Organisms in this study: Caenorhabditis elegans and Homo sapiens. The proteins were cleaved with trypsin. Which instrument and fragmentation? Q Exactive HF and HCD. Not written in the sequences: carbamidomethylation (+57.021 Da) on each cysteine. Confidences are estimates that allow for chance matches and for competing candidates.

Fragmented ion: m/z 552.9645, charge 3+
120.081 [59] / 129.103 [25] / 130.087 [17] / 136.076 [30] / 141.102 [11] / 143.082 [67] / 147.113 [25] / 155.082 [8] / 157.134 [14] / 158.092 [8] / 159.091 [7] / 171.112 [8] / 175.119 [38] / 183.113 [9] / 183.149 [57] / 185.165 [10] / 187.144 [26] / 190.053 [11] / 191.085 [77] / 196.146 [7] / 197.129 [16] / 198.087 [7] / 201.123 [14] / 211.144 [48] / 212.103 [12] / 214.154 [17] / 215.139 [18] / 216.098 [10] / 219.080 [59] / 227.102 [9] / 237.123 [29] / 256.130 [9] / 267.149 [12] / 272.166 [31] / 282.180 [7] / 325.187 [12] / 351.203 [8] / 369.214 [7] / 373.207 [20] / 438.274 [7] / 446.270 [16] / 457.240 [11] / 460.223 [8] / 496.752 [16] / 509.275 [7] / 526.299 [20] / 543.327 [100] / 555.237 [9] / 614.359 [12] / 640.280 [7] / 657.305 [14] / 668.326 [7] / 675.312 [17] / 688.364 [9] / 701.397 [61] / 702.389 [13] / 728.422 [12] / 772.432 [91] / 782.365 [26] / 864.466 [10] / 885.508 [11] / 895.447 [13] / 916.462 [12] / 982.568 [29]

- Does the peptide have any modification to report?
  No modification to report.

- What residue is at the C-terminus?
  The residue is arginine (R).

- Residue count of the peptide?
  17 residues long.

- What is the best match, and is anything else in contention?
  #1 SMLGATNPLASAPGTIR: 99%

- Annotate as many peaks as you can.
  int. PG (155.082) | y1-NH3 (158.092) | int. LG (171.112) | y1 (175.119) | int. PL-CO (183.149) | int. TI-CO (187.144) | a2 (191.085) | int. TI-H2O (197.129) | int. TN-H2O (198.087) | int. PL (211.144) | int. NP (212.103) | int. TI (215.139) | int. TN (216.098) | b2 (219.080) | int. SAP (256.130) | y5++ (272.166) | int. PLA (282.180) | int. NPL (325.187) | y7++ (351.203) | int. PLAS (369.214) | y4 (446.270) | b5 (460.223) | y5-NH3 (526.299) | y5 (543.327) | y6 (614.359) | b7-H2O (657.305) | b7 (675.312) | y7 (701.397) | y8 (772.432) | y9 (885.508) | y10 (982.568)

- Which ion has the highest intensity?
  The ion at m/z 543.327 is y5, corresponding to the last 5 residues (PGTIR), charge 1+.

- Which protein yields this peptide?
  Nucleoside diphosphate kinase (ndk-1, Q93576, Caenorhabditis elegans), residues 89 to 105.